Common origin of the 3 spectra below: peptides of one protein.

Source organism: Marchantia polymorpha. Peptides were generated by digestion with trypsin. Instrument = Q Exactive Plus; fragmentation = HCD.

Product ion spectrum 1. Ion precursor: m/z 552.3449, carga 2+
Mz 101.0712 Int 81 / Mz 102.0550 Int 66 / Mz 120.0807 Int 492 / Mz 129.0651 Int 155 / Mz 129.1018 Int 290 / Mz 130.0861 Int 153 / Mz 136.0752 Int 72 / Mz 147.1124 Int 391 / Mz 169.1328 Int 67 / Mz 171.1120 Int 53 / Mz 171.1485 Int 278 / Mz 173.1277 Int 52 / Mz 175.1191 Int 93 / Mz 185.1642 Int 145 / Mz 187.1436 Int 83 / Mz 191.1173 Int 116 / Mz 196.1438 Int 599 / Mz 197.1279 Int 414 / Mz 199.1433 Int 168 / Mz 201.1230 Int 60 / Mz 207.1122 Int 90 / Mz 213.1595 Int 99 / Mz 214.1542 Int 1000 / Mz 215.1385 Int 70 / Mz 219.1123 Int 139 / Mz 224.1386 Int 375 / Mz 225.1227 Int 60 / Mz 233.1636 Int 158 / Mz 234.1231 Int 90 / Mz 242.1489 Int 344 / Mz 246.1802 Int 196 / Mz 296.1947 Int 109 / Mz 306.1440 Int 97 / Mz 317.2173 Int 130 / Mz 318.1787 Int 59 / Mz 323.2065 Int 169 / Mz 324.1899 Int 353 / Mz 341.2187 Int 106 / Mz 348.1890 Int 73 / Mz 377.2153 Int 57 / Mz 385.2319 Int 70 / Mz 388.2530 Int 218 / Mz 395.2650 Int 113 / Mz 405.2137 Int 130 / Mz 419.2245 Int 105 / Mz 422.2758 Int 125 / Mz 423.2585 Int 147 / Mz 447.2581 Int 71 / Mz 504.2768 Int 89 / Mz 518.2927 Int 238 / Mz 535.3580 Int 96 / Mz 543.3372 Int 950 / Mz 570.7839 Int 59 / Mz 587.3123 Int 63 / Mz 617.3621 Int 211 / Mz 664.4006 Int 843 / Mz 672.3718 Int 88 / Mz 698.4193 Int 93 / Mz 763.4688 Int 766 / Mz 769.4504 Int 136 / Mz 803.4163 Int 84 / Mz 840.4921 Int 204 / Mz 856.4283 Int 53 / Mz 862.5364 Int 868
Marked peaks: 147.1124 -> y1 +K | 246.1802 -> y2 +V | 317.2173 -> y3 +A | 388.2530 -> y4 +A | 664.4006 -> y6 +IY | 763.4688 -> y7 +V | 862.5364 -> y8 +V | 242.1489 -> b2 +QI | 341.2187 -> b3 +V | 129.1018 -> y1-H2O | 130.0861 -> y1-NH3 | 224.1386 -> b2-H2O | 225.1227 -> b2-NH3 | 323.2065 -> b3-H2O | 324.1899 -> b3-NH3 | 422.2758 -> b4-H2O | 423.2585 -> b4-NH3 | 535.3580 -> b5-H2O | 698.4193 -> b6-H2O | 769.4504 -> b7-H2O | 840.4921 -> b8-H2O | 101.0712 -> a1 | 214.1542 -> a2 | 543.3372 -> p-H2O^2 | 171.1120 -> int. AV | 171.1485 -> int. VV-CO | 185.1642 -> int. IV-CO | 199.1433 -> int. VV | 213.1595 -> int. IV | 306.1440 -> int. YAA | 348.1890 -> int. IYA | 405.2137 -> int. YAAV | 419.2245 -> int. IYAA | 447.2581 -> int. VIYA | 136.0752 -> Y immonium
Suggested sequence: QIVVIYAAVK - 99%

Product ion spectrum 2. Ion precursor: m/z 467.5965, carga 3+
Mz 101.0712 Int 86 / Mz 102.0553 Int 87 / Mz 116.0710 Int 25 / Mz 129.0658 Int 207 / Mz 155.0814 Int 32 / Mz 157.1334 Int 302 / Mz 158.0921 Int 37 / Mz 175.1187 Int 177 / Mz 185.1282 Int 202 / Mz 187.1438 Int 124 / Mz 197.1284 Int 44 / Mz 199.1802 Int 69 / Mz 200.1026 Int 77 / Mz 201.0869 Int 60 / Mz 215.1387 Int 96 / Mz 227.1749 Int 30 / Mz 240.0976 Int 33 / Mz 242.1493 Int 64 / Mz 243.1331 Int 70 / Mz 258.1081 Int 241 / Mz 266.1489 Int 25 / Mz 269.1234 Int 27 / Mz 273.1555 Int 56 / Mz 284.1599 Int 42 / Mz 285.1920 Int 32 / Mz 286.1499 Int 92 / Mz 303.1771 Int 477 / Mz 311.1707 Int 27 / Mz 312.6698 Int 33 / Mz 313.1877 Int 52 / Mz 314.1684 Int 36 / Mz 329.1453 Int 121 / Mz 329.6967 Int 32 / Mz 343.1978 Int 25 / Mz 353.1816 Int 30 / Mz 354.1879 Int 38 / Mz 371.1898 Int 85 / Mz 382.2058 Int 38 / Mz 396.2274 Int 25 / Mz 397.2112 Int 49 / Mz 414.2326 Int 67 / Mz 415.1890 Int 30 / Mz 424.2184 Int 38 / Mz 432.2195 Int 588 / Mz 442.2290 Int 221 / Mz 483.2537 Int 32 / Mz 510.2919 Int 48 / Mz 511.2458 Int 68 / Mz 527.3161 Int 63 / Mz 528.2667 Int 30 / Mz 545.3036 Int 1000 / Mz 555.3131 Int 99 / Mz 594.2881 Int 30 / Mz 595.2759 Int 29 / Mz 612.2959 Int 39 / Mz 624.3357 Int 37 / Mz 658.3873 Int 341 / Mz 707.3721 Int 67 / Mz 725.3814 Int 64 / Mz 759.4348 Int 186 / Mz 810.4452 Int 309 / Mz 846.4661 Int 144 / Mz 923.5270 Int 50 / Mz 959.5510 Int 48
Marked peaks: 175.1187 -> y1 +R | 303.1771 -> y2 +Q | 432.2195 -> y3 +E | 545.3036 -> y4 +L | 273.1555 -> y4^2 | 658.3873 -> y5 +L | 329.6967 -> y5^2 | 759.4348 -> y6 +T | 846.4661 -> y7 +S | 959.5510 -> y8 +L | 185.1282 -> b2 +LA | 242.1493 -> b3 +G | 313.1877 -> b4 +A | 442.2290 -> b5 +E | 555.3131 -> b6 +L | 158.0921 -> y1-NH3 | 286.1499 -> y2-NH3 | 415.1890 -> y3-NH3 | 424.2184 -> b5-H2O | 624.3357 -> b7-H2O | 725.3814 -> b8-H2O | 157.1334 -> a2 | 285.1920 -> a4 | 414.2326 -> a5 | 527.3161 -> a6 | 129.0658 -> int. AG | 187.1438 -> int. TL-CO | 197.1284 -> int. TL-H2O | 199.1802 -> int. LL-CO | 200.1026 -> int. AGA | 201.0869 -> int. AE | 215.1387 -> int. TL | 227.1749 -> int. LL | 240.0976 -> int. EQ-H2O | 243.1331 -> int. EL | 258.1081 -> int. EQ | 314.1684 -> int. AEL | 329.1453 -> int. AGAE | 353.1816 -> int. LEQ-H2O | 371.1898 -> int. LEQ | 101.0712 -> Q immonium | 102.0553 -> E immonium
Suggested sequence: LAGAELSTLLEQR - 99%

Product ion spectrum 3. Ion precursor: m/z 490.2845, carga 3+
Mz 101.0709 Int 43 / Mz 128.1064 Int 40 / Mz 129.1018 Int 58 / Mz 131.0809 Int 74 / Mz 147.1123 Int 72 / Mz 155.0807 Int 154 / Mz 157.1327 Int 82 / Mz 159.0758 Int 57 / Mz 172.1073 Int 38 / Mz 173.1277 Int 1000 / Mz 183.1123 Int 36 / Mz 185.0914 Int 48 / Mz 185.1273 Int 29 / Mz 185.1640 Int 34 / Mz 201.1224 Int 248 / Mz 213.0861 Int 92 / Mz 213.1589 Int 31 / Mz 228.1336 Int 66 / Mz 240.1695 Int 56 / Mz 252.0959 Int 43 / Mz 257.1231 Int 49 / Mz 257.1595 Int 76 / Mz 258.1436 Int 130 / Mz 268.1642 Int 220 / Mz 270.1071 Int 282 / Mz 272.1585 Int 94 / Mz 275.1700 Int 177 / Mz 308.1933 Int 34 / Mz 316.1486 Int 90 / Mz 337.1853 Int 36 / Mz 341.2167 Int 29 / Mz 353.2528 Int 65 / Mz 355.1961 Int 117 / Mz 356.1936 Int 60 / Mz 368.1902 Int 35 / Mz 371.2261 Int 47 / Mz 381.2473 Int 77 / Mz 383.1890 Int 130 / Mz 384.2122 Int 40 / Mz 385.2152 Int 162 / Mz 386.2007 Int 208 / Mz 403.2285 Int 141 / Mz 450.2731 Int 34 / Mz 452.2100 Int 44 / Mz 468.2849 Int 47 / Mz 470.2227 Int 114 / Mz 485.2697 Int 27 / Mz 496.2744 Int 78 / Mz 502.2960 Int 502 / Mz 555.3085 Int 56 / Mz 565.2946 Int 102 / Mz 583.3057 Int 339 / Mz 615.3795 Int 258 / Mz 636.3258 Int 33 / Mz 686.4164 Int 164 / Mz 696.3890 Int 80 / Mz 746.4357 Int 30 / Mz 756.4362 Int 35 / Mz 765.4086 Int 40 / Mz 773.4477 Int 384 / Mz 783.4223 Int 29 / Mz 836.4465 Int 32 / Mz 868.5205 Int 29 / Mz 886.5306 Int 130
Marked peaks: 147.1123 -> y1 +K | 275.1700 -> y2 +Q | 403.2285 -> y3 +Q | 502.2960 -> y4 +V | 615.3795 -> y5 +I | 308.1933 -> y5^2 | 686.4164 -> y6 +A | 773.4477 -> y7 +S | 886.5306 -> y8 +L | 201.1224 -> b2 +SI | 316.1486 -> b3 +D | 470.2227 -> b5 +PG | 583.3057 -> b6 +L | 696.3890 -> b7 +L | 783.4223 -> b8 +S | 129.1018 -> y1-H2O | 257.1595 -> y2-H2O | 258.1436 -> y2-NH3 | 385.2152 -> y3-H2O | 386.2007 -> y3-NH3 | 485.2697 -> y4-NH3 | 868.5205 -> y8-H2O | 183.1123 -> b2-H2O | 452.2100 -> b5-H2O | 565.2946 -> b6-H2O | 765.4086 -> b8-H2O | 836.4465 -> b9-H2O | 173.1277 -> a2 | 555.3085 -> a6 | 131.0809 -> int. SA-CO | 155.0807 -> int. PG | 157.1327 -> int. AI-CO | 159.0758 -> int. SA | 185.0914 -> int. DP-CO | 185.1273 -> int. AI | 185.1640 -> int. IV-CO | 213.0861 -> int. DP | 213.1589 -> int. IV | 228.1336 -> int. VQ | 257.1231 -> int. QQ | 268.1642 -> int. PGL | 270.1071 -> int. DPG | 272.1585 -> int. LSA | 341.2167 -> int. IVQ | 356.1936 -> int. VQQ | 371.2261 -> int. GLLS | 381.2473 -> int. PGLL | 383.1890 -> int. IDPG | 101.0709 -> Q immonium
Suggested sequence: SIDPGLLSAIVQQK - 99%

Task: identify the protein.
ATP synthase subunit alpha, mitochondrial (ATPA, P26854).

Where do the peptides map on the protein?
LAGAELSTLLEQR (4-16), QIVVIYAAVK (443-452), SIDPGLLSAIVQQK (473-486).

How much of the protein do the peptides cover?
Coverage: 37 of 513 residues, 7%.